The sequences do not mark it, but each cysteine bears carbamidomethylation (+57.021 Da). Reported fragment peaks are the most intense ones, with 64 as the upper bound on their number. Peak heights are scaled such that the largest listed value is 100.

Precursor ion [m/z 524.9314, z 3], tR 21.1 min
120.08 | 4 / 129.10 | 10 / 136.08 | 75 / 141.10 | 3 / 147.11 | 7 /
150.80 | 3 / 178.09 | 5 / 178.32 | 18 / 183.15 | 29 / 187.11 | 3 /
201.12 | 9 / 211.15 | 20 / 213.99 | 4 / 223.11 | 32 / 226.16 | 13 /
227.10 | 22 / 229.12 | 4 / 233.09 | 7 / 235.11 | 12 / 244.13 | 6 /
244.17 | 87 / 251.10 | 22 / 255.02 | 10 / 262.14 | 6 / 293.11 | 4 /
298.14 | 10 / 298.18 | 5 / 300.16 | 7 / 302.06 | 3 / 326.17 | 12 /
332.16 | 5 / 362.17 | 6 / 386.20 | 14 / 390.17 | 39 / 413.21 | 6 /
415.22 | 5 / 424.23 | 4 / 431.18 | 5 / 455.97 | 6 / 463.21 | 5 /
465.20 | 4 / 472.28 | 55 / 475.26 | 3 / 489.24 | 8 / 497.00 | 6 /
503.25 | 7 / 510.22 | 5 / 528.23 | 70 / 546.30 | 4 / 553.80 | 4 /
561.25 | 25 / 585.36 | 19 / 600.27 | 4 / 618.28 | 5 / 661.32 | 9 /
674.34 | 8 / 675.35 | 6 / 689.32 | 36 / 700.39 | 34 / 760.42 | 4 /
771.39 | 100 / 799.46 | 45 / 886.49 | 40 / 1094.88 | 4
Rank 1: VEAPEYIPISDDPK
How sure: 0.99
Other possibilities: n/a
Chemical formula: C71H109N15O25; Explained intensity: 52%; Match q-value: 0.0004; From protein: Lysine-rich nucleolar protein 1 (KNOP1, Q1ED39); Position in protein: 250-263; Protein's organism: Homo sapiens; Neutral mass: 1571.772 Da
Fragment annotation: 129.10 = y1-H2O | 136.08 = Y immonium | 147.11 = y1 | 201.12 = a2 | 226.16 = y2-H2O | 229.12 = b2 | 244.17 = y2 | 298.14 = int. EAP | 298.18 = int. PIS | 300.16 = b3 | 386.20 = y7^2 | 390.17 = int. PEY | 413.21 = int. PISD | 431.18 = int. ISDD | 503.25 = int. PEYI | 528.23 = int. PISDD | 561.25 = y5 | 661.32 = a6 | 674.34 = y6 | 689.32 = b6 | 771.39 = y7
Likely interfering peptide: YSVDIPLDK/2 at m/z 525.28, with 251.10 = b2 | 262.14 = y2 | 465.20 = b4 | 472.28 = y4 | 585.36 = y5 | 700.39 = y6 | 799.46 = y7 | 886.49 = y8

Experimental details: The analysed material came from Homo sapiens. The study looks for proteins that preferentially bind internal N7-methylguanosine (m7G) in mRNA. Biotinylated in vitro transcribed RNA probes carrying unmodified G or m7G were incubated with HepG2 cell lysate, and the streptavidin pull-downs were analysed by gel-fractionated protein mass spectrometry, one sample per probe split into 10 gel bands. Conditions of this sample: strain: HepG2; material: cell lysate; extract: biotinylated RNA probe streptavidin pull-down; fraction: gel band 05. For digestion, trypsin was used. The instrument in this experiment was Orbitrap Fusion Lumos.